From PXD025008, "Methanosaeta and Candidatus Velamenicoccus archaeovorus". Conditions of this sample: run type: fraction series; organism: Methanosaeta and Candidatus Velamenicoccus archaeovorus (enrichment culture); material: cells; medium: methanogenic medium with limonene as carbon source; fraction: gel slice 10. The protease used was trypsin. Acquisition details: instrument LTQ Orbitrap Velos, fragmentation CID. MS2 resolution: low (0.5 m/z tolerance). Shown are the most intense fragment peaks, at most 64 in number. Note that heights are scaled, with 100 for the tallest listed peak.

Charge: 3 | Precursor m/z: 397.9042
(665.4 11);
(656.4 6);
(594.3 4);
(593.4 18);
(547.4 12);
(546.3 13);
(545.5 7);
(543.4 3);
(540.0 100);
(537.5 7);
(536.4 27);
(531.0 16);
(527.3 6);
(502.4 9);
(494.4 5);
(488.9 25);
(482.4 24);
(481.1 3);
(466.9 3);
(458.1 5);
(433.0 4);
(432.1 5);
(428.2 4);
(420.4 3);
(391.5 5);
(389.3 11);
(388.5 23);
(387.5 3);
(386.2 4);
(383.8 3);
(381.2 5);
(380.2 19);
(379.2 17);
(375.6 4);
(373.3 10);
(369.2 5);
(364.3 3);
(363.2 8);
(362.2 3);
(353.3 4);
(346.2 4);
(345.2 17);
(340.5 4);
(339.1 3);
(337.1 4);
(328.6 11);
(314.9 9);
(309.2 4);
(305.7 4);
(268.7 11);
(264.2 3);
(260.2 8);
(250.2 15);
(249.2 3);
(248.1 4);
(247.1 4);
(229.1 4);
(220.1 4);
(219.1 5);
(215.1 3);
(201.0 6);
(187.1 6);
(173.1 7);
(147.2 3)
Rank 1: LDKAVEYLLK
Confidence: confident
Other contenders: nothing close
Molecular formula: C56H94N12O16; Precursor mass error: -0.3 ppm; Share of listed intensity explained: 42%; Backbone bonds with an ion: 8 of 9; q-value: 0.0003; Stretches of unproven order: K3-A4
Matched peaks:
540.0: y9^2
536.4: y4
482.4: y8^2
531.0: y9-18^2
328.6: b6^2
665.4: y5
268.7: y4^2
373.3: y3
260.2: y2
537.5: y4 iso1
527.3: b5
656.4: b6
428.2: b4
229.1: b2
147.2: y1